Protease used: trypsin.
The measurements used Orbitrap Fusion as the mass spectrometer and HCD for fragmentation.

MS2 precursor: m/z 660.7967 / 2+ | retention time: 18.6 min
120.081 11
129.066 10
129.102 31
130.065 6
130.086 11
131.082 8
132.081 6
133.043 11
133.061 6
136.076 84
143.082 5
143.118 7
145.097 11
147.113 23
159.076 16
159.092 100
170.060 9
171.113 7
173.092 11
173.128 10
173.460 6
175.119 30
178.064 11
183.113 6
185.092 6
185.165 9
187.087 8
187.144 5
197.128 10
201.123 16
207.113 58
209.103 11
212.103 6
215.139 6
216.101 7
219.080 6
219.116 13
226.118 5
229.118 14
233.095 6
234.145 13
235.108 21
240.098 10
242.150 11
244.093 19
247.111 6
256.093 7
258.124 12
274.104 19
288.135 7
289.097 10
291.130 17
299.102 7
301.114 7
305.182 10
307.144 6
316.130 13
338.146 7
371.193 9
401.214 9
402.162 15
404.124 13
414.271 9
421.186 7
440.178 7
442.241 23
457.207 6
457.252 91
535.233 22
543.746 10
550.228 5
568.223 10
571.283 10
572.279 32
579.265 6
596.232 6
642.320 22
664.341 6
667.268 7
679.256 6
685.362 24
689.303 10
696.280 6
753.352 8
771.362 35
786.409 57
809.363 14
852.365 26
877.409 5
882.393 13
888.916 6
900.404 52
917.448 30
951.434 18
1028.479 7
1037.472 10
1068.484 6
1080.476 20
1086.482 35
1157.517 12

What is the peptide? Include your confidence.
YAWEEAEHASK
Posterior probability: 99%

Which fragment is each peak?
y1-H2O	129.102
y1-NH3	130.086
imm. Y	136.076
y1	147.113
imm. W	159.092
a2	207.113
y2	234.145
b2	235.108
y3	305.182
int(AEH)	338.146
b3	421.186
y4	442.241
y9++	543.746
b4	550.228
y5	571.283
y10++	579.265
y6	642.320
y7-H2O	753.352
y7	771.362
y8-H2O	882.393
y8	900.404
y9	1086.482
y10	1157.517

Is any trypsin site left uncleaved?
No site was missed.

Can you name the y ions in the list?
y1, y2, y3, y4, y5, y6, y7, y8, y9 and y10.

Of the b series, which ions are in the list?
b2, b3 and b4.

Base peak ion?
m/z: 159.092 | Ion: imm. W | Description: the immonium ion of tryptophan